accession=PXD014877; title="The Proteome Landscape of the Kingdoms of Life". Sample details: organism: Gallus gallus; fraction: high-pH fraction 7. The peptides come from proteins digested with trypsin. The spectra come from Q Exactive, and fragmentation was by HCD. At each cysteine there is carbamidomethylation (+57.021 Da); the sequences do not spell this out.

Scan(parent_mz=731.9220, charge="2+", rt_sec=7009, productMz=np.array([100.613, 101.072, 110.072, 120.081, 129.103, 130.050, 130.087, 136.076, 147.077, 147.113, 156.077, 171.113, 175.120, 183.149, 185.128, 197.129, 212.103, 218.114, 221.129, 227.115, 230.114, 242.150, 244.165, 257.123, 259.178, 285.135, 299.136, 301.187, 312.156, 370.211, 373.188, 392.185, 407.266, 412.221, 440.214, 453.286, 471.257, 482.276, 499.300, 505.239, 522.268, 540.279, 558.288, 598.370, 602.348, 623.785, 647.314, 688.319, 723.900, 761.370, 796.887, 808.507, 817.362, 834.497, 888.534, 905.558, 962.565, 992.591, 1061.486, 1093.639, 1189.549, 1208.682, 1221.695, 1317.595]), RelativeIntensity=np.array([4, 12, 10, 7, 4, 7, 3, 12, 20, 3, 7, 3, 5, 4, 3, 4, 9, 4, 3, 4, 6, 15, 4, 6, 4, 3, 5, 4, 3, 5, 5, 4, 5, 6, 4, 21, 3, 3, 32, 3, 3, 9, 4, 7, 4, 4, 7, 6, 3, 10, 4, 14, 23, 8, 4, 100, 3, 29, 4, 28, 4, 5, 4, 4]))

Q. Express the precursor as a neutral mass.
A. It comes to 1461.829 Da, via (m/z − 1.00728) × 2.

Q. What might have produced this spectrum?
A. AGIQTSPPIVPLNR (high)

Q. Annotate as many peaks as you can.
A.
  175.120 y1 +R
  499.300 y4 +PLN
  598.370 y5 +V
  808.507 y7 +PI
  905.558 y8 +P
  453.286 y8 2+
  992.591 y9 +S
  1093.639 y10 +T
  1221.695 y11 +Q
  242.150 b3 +AGI
  370.211 b4 +Q
  471.257 b5 +T
  558.288 b6 +S
  482.276 y4-NH3
  888.534 y8-NH3
  602.348 y11-H2O 2+
  540.279 b6-H2O
  101.072 a2
  171.113 internal-GI
  197.129 internal-VP
  212.103 internal-QT-H2O
  230.114 internal-QT
  407.266 internal-PPIV

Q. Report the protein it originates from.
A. Peroxisomal membrane protein PEX16 (PEX16, A0A8V0ZNB2, Gallus gallus), residues 144 to 157.

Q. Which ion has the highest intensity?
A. At m/z 905.558 the ion is y8, which denotes the last 8 residues (PPIVPLNR), charge 1+.

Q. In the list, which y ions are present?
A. y1, y4, y5, y7, y8, y9, y10 and y11.

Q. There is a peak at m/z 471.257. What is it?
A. m/z 471.257, ion b5, the first 5 residues (AGIQT), charge 1+.